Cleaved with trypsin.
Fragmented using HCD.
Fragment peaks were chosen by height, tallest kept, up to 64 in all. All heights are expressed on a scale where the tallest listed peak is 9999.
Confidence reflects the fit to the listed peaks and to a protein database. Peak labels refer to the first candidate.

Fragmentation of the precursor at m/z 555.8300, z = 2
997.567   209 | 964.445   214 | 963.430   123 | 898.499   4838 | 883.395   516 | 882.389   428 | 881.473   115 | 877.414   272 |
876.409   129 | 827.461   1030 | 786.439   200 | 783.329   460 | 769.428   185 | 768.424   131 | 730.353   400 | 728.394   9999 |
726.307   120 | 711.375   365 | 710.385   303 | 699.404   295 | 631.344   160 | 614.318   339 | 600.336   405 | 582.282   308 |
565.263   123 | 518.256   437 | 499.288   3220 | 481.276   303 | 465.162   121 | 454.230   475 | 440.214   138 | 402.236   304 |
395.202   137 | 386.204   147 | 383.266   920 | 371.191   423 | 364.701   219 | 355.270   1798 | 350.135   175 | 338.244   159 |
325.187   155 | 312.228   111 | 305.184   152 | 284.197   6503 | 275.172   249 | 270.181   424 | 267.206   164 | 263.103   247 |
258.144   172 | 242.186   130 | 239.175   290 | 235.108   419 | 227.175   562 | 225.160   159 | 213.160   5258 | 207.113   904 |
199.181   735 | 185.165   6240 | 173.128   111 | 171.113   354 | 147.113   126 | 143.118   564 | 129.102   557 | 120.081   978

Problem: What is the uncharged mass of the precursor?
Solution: Mass (neutral) 1109.645 Da, computed as (m/z − 1.00728) × 2.

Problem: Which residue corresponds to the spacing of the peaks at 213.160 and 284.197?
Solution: Gap: 71.037 | Match: alanine (A) | Residue mass: 71.037

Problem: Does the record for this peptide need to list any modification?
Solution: None to report.

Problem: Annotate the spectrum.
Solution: 147.11 y1 +K; 275.17 y2 +Q; 518.26 y4 +NE; 631.34 y5 +L; 728.39 y6 +P; 364.70 y6^2; 827.46 y7 +V; 898.50 y8 +A; 997.57 y9 +V; 499.29 y9^2; 213.16 b2 +IV; 284.20 b3 +A; 383.27 b4 +V; 129.10 y1-18; 258.14 y2-17; 386.20 y3-18; 614.32 y5-17; 710.39 y6-18; 881.47 y8-17; 185.17 a2; 355.27 a4; 143.12 VA-28 internal; 171.11 VA internal; 270.18 VAV internal; 325.19 PLN internal; 454.23 PLNE internal

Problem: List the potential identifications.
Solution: {"IVAVPLNEQK": "99%"}

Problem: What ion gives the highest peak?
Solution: The peak at m/z 728.394 is y6: the last 6 residues (PLNEQK), charge 1+.

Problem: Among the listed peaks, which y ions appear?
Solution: y1, y2, y4, y5, y6, y7, y8 and y9.

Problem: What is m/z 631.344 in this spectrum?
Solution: The peak at m/z 631.344 is y5: the last 5 residues (LNEQK), charge 1+.